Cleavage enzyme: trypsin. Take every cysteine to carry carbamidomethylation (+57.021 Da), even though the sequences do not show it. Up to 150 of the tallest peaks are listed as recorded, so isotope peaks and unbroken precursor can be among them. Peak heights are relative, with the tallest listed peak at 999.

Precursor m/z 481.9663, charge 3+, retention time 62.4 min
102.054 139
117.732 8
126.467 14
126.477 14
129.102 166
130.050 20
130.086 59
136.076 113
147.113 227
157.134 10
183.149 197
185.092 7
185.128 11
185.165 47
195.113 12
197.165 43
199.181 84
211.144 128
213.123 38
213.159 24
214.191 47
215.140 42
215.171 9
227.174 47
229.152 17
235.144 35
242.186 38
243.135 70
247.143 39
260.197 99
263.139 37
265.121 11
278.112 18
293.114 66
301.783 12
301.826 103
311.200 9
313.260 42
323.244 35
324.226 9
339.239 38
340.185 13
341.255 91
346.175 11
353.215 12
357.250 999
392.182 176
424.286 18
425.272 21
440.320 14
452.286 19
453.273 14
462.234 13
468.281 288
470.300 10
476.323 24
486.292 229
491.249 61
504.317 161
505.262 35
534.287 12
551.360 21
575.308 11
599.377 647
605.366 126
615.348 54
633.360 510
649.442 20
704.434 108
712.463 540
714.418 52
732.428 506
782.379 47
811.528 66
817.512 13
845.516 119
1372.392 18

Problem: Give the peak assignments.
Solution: 147.113 y1, 260.197 y2, 357.250 y3, 486.292 y4, 599.377 y5, 712.463 y6, 811.528 y7, 242.186 b2, 341.255 b3, 504.317 b4, 633.360 b5, 732.428 b6, 845.516 b7, 129.102 y1-H2O, 130.086 y1-NH3, 339.239 y3-H2O, 468.281 y4-H2O, 323.244 b3-H2O, 324.226 b3-NH3, 615.348 b5-H2O, 714.418 b6-H2O, 214.191 a2, 313.260 a3, 476.323 a4, 605.366 a5, 704.434 a6, 817.512 a7, 183.149 int PL-CO, 185.165 int IV-CO, 199.181 int LL-CO, 211.144 int PL, 213.159 int IV, 215.140 int LE-CO, 227.174 int LL, 235.144 int VY-CO, 243.135 int LE, 263.139 int VY, 293.114 int YE, 340.185 int LEP, 392.182 int VYE, 453.273 int LLEP, 491.249 int VYEV, 505.262 int IVYE, 102.054 imm(E), 136.076 imm(Y)

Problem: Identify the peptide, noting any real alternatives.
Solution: KIVYEVLLEPLK
How sure: 99%

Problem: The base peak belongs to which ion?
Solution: Peak at m/z 357.250, assigned y3: the last 3 residues (PLK), charge 1+.

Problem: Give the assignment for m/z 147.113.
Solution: That peak, m/z 147.113, is y1: the last residue (K), charge 1+.